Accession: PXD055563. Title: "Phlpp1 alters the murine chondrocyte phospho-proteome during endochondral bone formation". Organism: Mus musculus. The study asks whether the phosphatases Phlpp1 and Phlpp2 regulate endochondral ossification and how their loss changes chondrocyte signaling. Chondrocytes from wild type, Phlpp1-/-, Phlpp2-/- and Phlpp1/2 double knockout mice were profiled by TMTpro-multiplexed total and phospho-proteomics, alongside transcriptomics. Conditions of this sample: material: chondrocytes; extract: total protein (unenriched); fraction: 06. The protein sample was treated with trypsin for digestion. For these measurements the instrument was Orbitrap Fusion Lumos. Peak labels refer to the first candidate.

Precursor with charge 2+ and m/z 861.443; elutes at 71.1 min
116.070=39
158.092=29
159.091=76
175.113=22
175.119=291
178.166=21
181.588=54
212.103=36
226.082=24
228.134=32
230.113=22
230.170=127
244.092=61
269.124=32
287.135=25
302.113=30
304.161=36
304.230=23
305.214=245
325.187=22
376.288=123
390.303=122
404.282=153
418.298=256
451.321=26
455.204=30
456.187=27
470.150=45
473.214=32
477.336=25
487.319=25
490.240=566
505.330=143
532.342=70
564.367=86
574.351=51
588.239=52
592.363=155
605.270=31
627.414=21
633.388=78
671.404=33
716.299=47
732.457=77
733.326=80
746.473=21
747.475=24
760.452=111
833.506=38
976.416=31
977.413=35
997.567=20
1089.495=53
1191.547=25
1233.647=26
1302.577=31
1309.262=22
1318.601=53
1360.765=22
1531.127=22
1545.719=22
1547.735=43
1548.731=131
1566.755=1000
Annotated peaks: 490.240 y3, 175.119 y1, 305.214 intact tag, 404.282 b1, 376.288 a1, 733.326 y5, 633.388 b3, 159.091 W immonium, 532.342 b2, 1318.601 y10, 1089.495 y8, 588.239 y4-NH3, 716.299 y5-NH3, 304.161 y2, 977.413 y7 M+1, 473.214 y3-NH3, 976.416 y7, 605.270 y4, 158.092 y1-NH3, 287.135 y2-NH3, 746.473 b4
Best candidate: (tmtpro)-VQTLNEQDWER
ID confidence: 99%
Mods: a TMTpro tag on the N-terminus
Formula: C68[13C]7H117N19[15N]2O25
Intensity explained: 40%
Bonds covered: 9 of 10
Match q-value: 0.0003
Protein: Liprin-alpha 1 (Ppfia1, B8QI33)
Residues: 594-604
Precursor neutral mass: 1720.871 Da
Order not fixed by the main ion series: N5-E6